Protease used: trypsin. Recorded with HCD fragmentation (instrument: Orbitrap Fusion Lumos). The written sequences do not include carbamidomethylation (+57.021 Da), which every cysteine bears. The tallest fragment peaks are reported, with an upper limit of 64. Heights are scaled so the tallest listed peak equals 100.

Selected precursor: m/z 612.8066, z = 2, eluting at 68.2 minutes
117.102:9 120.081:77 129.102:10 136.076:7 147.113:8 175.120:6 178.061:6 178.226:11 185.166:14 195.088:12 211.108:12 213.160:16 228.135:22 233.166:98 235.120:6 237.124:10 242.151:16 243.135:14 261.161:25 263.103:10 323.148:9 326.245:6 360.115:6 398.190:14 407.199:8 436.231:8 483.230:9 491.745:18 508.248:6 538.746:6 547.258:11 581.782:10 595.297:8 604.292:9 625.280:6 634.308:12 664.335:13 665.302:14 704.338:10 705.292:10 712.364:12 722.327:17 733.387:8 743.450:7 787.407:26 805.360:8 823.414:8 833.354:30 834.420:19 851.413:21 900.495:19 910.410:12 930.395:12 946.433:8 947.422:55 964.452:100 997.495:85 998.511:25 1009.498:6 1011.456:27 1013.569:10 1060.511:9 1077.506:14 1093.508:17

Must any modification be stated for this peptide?
No, none.

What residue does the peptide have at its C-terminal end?
L/I, that is, leucine or isoleucine.

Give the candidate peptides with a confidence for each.
FLGDRDFNQL (99%)

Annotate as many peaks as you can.
120.081 -> immonium F | 233.166 -> a2 | 242.151 -> y2-H2O | 243.135 -> y2-NH3 | 261.161 -> b2 | 263.103 -> int(DF) | 483.230 -> b8++ | 538.746 -> b9-NH3++ | 547.258 -> b9++ | 604.292 -> p-NH3++ | 704.338 -> b6 | 823.414 -> a7 | 851.413 -> b7 | 946.433 -> y8-H2O | 964.452 -> y8 | 1060.511 -> y9-NH3 | 1093.508 -> b9

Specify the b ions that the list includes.
b2, b6, b7, b8 and b9.

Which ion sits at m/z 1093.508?
Ion b9 is the peak at m/z 1093.508: the first 9 residues (FLGDRDFNQ), charge 1+.

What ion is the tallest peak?
The peak at m/z 964.452 comes from y8, that is, the last 8 residues (GDRDFNQL), charge 1+.

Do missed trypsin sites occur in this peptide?
The count is 1, after R5.